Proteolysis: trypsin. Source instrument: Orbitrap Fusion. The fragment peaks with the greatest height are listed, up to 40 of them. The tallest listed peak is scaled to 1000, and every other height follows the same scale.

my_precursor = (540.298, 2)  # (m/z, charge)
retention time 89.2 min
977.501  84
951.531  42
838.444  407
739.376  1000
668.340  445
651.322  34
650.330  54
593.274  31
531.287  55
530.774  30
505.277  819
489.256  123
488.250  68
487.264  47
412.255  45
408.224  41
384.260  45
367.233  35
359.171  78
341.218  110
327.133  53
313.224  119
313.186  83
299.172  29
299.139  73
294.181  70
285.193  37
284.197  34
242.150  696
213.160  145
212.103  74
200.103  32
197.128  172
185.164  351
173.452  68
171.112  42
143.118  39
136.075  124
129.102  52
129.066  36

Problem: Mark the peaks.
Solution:
* 294.181 = y2
* 408.224 = y3
* 505.277 = y4
* 668.340 = y5
* 739.376 = y6
* 838.444 = y7
* 951.531 = y8
* 129.066 = b2
* 242.150 = b3
* 341.218 = b4
* 412.255 = b5
* 129.102 = y1-H2O
* 487.264 = y4-H2O
* 488.250 = y4-NH3
* 313.224 = a4
* 384.260 = a5
* 531.287 = p-H2O++
* 143.118 = int. VA-CO
* 171.112 = int. VA
* 185.164 = int. LV-CO
* 212.103 = int. PN
* 213.160 = int. LV
* 284.197 = int. ALV
* 359.171 = int. PNF
* 136.075 = Y immonium

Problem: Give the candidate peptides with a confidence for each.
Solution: GALVAYPNFK - 99%